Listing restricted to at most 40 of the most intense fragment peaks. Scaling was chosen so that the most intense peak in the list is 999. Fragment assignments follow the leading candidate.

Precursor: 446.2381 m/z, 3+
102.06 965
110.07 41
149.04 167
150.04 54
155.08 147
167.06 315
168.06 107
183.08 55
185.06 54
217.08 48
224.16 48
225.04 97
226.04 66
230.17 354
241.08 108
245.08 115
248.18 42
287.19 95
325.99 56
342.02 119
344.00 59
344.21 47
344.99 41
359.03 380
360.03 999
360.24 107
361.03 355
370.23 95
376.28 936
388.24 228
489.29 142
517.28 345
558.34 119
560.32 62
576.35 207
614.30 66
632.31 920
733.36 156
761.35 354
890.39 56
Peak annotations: 376.28 (y1); 224.16 (y2^2); 576.35 (y3); 287.19 (b1); 388.24 (b2); 517.28 (b3); 632.31 (b4); 761.35 (b5); 890.39 (b6); 558.34 (y3-H2O); 370.23 (b2-H2O); 614.30 (b4-H2O); 360.24 (a2); 489.29 (a3); 733.36 (a5); 217.08 (internal ED-CO); 245.08 (internal ED); 102.06 (E immonium); 230.17 (intact tag)
What it could be:
1. (+229.16)-GTEDEEAK(+229.16) 99%
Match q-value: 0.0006
Neutral mass: 1335.692 Da
Order taken from the database: none

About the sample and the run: Sample from Canis lupus familiaris. Cerebrospinal fluid proteomes of healthy dogs, dogs with idiopathic epilepsy with or without antiepileptic medication, and dogs with seizures due to structural brain abnormalities were compared. Individual samples were TMT-labelled and multiplexed with a pooled internal standard. Experimental condition: material: cerebrospinal fluid. Enzymatic digestion was performed using trypsin. Source instrument: Q Exactive Plus.